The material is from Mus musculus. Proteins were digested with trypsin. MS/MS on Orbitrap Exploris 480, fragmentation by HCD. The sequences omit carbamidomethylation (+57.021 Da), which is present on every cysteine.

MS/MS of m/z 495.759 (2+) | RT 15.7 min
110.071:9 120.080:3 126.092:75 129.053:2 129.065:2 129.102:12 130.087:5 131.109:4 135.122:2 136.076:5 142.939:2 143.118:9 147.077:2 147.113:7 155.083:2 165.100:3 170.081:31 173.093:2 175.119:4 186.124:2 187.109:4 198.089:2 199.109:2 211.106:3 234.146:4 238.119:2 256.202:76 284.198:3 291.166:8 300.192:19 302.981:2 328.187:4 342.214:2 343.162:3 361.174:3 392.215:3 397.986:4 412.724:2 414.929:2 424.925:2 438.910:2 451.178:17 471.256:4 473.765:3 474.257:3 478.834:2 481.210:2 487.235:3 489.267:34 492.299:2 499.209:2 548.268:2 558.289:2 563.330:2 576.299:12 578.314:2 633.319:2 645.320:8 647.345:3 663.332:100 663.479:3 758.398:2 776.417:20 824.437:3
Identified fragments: y1+ +K at 147.113, y2+ +S at 234.146, y3+ +G at 291.166, y4+ +T at 392.215, y5+ +P at 489.267, y6+ +S at 576.299, y7+ +S at 663.332, y8+ +I at 776.417, b2+ +K(mal)I at 328.187, y1-H2O+ at 129.102, y1-NH3+ at 130.087, y5-H2O+ at 471.256, y6-H2O+ at 558.289, y7-H2O+ at 645.320, a1+ at 187.109, a2+ at 300.192, internal PT at 199.109, internal SPTG at 343.162
ID: K(mal)ISSPTGSK [high]
Molecular formula: C41H71N11O17 | Calculated monoisotopic mass: 989.5029 Da | Explained intensity: 44% | Bonds covered: 8 of 8 | Organism: Mus musculus | Observed mass: 989.503 Da | Order not shown by the fragments: none